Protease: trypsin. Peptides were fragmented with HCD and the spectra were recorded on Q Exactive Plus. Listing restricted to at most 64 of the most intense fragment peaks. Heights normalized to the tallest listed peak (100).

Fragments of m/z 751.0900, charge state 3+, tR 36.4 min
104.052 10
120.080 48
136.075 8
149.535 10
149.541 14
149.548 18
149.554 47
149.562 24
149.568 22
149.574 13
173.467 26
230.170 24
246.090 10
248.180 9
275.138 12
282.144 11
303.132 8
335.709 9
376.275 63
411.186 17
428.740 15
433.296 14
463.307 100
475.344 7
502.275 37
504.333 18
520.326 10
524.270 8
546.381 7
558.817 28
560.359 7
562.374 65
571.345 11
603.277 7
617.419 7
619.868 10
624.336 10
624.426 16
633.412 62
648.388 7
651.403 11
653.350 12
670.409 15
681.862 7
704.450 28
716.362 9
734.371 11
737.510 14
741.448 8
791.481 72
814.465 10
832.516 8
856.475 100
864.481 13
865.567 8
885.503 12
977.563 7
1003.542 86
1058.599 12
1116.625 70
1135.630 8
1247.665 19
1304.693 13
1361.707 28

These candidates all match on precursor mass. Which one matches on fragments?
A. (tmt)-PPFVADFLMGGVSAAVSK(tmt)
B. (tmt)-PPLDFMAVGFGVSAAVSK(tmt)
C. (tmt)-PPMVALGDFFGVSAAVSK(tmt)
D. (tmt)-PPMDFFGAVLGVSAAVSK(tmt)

Answer: A ((tmt)-PPFVADFLMGGVSAAVSK(tmt)).

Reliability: confident
Ions assigned: 376.275 y1 | 463.307 y2 | 562.374 y3 | 633.412 y4 | 704.450 y5 | 791.481 y6 | 1135.630 y10 | 571.345 b3 | 670.409 b4 | 741.448 b5 | 856.475 b6 | 1003.542 b7 | 1116.625 b8 | 1247.665 b9 | 1304.693 b10 | 1361.707 b11 | 246.090 internal MGG | 104.052 immonium M | 120.080 immonium F | 230.170 cleaved tag